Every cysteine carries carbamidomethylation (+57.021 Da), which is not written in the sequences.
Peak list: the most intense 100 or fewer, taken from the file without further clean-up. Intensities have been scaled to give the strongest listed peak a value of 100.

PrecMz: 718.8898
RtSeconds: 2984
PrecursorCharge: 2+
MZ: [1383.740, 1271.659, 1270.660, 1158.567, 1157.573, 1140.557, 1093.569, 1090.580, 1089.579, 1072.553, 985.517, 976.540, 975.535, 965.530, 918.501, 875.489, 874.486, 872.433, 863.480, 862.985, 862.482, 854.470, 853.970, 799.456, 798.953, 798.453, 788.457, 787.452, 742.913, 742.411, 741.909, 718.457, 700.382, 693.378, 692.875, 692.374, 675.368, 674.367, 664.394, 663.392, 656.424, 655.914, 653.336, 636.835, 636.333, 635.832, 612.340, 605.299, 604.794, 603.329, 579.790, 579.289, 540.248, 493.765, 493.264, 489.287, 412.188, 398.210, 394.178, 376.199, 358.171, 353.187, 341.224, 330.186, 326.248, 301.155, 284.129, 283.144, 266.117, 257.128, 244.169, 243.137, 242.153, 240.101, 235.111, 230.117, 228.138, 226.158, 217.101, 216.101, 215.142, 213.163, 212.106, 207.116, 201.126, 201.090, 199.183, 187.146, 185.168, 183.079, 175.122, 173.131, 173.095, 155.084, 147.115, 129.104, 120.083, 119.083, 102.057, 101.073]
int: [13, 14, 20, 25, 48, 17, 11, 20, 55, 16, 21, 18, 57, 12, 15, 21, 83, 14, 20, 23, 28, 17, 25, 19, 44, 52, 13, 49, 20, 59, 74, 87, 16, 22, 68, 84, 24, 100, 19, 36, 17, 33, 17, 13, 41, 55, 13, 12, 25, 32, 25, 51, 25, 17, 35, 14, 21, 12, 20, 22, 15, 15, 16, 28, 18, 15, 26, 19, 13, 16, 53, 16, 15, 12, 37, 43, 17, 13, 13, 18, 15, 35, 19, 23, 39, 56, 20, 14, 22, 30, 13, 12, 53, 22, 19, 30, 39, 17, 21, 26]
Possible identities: {"FSLNTSIANINSR": 0.99}
Chemical formula: C61H101N19O21 | Bonds covered: 10 of 12 | Observed mass: 1435.765 Da | Order not shown by the fragments: F1-S2, N11-S12
Identified fragments:
- 175.122: y1
- 376.199: y3
- 489.287: y4
- 603.329: y5
- 674.367: y6
- 787.452: y7
- 874.486: y8
- 975.535: y9
- 1089.579: y10
- 235.111: b2
- 1072.553: y10-NH3
- 217.101: b2-H2O
- 330.186: b3-H2O
- 207.116: a2
- 120.083: immonium F
- 675.368: y6 isotope
- 788.457: y7 isotope
- 875.489: y8 isotope
- 976.540: y9 isotope
- 1090.580: y10 isotope

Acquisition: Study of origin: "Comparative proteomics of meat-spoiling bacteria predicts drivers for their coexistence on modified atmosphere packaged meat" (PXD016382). The protein sample was treated with trypsin for digestion. Which instrument and fragmentation? Q Exactive HF-X and HCD.